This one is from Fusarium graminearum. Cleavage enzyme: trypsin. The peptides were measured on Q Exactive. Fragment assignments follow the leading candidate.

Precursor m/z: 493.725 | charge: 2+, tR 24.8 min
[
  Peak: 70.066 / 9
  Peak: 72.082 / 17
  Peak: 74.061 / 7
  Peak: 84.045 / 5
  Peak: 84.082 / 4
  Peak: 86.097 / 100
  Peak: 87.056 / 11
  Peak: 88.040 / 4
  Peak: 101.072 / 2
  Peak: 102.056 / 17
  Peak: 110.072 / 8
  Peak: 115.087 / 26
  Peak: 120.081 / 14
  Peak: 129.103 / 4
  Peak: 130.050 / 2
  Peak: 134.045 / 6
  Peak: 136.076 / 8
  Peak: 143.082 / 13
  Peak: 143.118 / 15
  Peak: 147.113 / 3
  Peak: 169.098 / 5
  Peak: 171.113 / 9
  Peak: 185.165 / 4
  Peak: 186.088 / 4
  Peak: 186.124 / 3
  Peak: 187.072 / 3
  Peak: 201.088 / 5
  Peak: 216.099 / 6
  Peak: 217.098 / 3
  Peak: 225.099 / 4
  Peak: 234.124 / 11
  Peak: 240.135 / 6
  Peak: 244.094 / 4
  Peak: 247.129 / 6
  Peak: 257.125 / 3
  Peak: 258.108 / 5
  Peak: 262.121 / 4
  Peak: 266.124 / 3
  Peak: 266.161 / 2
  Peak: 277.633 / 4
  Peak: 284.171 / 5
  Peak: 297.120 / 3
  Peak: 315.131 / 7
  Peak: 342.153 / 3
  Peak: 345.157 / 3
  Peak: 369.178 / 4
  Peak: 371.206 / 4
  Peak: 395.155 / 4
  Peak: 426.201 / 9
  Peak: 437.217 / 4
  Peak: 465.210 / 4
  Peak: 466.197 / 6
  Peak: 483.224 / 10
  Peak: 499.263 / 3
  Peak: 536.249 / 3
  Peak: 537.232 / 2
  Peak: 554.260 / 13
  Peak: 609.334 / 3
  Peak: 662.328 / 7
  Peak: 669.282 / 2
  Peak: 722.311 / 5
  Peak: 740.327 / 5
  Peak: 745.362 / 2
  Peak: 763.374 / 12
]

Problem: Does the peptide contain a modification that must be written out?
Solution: None.

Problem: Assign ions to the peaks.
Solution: 134.045 y1 | 247.129 y2 | 244.094 b2 | 315.131 b3 | 483.224 b5 | 554.260 b6 | 740.327 b8 | 297.120 b3-H2O | 395.155 b4-NH3 | 465.210 b5-H2O | 466.197 b5-NH3 | 536.249 b6-H2O | 537.232 b6-NH3 | 722.311 b8-H2O | 101.072 a1 | 216.099 a2 | 240.135 int(APA) | 258.108 int(AEG) | 369.178 int(PAAE) | 426.201 int(PAAEG) | 70.066 P immonium | 84.045 E-H2O immonium | 86.097 L/I immonium | 88.040 D immonium | 102.056 E immonium

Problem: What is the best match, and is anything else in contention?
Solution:
  QDAPAAEGLD, confident
Likely interfering peptide: AANFTNVTYQSHK (3+), giving 143.082 b2 | 147.113 y1 | 257.125 b3 | 284.171 y2 | 371.206 y3 | 499.263 y4 | 662.328 y5 | 763.374 y6